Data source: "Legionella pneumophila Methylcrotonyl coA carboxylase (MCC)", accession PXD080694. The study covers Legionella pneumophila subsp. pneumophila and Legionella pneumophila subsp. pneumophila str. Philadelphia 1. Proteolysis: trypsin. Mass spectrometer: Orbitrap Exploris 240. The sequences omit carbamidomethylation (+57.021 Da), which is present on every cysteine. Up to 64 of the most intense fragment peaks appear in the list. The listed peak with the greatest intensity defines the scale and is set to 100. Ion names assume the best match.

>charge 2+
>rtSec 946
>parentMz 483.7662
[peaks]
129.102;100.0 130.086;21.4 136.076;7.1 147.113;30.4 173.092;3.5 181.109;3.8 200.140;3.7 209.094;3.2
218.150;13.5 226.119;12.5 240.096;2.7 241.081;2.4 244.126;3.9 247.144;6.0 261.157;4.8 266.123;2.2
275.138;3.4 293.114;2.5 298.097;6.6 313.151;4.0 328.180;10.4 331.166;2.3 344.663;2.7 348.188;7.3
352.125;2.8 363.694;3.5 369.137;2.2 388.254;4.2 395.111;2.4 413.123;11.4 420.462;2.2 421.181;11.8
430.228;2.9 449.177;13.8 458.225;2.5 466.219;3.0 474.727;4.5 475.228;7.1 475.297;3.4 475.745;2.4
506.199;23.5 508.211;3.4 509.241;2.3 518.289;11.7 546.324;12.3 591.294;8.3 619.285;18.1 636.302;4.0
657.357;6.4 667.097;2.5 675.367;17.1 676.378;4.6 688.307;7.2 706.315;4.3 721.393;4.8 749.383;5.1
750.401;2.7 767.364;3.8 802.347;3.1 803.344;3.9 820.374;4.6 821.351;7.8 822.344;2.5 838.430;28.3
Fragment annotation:
129.102 → y1-18
130.086 → y1-17
136.076 → immonium Y
147.113 → y1
200.140 → y2-18
218.150 → y2
275.138 → b2-17
388.254 → y4
546.324 → y6
636.302 → b6
657.357 → y7-18
675.367 → y7
749.383 → b7
838.430 → y8
Top candidate: KYEASGIAK, 99%
Modifications: none
Monoisotopic mass: 965.5182 Da
Precursor mass error: -0.4 ppm
Source protein: Propionyl CoA carboxylase beta subunit (lpg1827, Q5ZUH1)
Measured neutral mass: 965.518 Da
Cleavage: one end was not made by the enzyme
Order not fixed by the main ion series: A4-S5